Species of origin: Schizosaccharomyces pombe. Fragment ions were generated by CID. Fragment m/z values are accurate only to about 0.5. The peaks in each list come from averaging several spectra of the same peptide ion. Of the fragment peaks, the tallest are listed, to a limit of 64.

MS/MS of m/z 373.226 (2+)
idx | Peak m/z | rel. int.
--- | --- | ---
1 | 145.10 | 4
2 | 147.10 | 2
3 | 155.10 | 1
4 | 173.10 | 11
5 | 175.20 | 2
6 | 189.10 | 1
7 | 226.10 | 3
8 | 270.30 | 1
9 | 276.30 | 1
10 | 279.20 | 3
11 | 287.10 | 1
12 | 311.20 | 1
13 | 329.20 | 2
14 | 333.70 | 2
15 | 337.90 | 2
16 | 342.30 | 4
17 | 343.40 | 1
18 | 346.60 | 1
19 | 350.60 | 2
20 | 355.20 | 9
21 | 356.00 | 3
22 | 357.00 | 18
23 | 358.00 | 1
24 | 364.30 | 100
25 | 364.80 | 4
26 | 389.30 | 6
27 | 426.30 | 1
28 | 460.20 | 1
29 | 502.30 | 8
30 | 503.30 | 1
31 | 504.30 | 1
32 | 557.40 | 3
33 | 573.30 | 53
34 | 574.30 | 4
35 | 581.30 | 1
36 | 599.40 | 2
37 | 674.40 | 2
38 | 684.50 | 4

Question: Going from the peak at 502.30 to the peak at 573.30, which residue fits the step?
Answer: Observed difference: 71.00. Matching residue: alanine (A). Residue mass: 71.04.

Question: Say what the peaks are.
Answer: 145.10 is a2; 147.10 is y1; 173.10 is b2; 226.10 is b3-H2O; 337.90 is y6++; 364.30 is prec-H2O++; 389.30 is y3; 502.30 is y4; 503.30 is y4 iso1; 573.30 is y5; 574.30 is y5 iso1; 599.40 is b6; 674.40 is y6

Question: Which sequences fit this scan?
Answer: ATAIIEK, 99%

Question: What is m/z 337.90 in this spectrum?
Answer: It is y6++ at m/z 337.90: the last 6 residues (TAIIEK), charge 2+.

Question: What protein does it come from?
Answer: Probable 5-methyltetrahydropteroyltriglutamate--homocysteine methyltransferase (met26, Q9UT19), residues 309 to 315.